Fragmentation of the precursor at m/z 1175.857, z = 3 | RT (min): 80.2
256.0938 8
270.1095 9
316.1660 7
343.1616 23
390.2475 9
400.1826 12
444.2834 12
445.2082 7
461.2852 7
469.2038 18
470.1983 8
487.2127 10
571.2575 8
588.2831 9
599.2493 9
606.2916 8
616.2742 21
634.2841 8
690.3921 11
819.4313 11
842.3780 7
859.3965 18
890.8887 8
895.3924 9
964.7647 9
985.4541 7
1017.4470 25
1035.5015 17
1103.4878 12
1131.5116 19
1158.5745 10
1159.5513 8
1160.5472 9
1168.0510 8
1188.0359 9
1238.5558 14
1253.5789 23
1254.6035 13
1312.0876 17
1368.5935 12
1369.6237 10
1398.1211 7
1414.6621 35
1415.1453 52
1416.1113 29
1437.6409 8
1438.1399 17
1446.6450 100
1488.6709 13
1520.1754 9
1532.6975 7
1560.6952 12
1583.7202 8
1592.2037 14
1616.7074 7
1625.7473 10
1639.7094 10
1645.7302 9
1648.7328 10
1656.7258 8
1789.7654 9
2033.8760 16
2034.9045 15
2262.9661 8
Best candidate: NVEGSFPGDFTLGGNPFGSSW(kyn)DAM(ox)SEETQASKR
How sure: fairly high, 85%
Modified residues: oxidation to kynurenine on W21 and oxidation on M24; Elemental formula: C150H221N41O56S; Calculated monoisotopic mass: 3524.5427 Da; Measured neutral mass: 3524.549 Da
Fragment assignments:
1446.65: y27 2+
1017.45: y18 2+
343.16: b3
1253.58: y11
616.27: b6-H2O
469.20: b5-H2O
1312.09: y24 2+
1438.14: y27-NH3 2+
1035.50: y9
2033.88: y18
1238.56: y23 2+
1592.20: y30 2+
400.18: b4
1368.59: y12
690.39: y6
819.43: y7
487.21: b5
1369.62: y25 2+
270.11: internal PGD
1645.73: y14
1520.18: y28 2+
390.25: y3
895.39: y16 2+
1188.04: y22 2+
1789.77: y16
1437.64: y27-H2O 2+
1656.73: y31 2+
606.29: a6
634.28: b6
985.45: y18-CH4SO 2+
461.29: y4
1398.12: y26 2+

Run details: Sample source (organism): Ectocarpus siliculosus. The protease here was trypsin. Instrument: Q Exactive HF-X, HCD.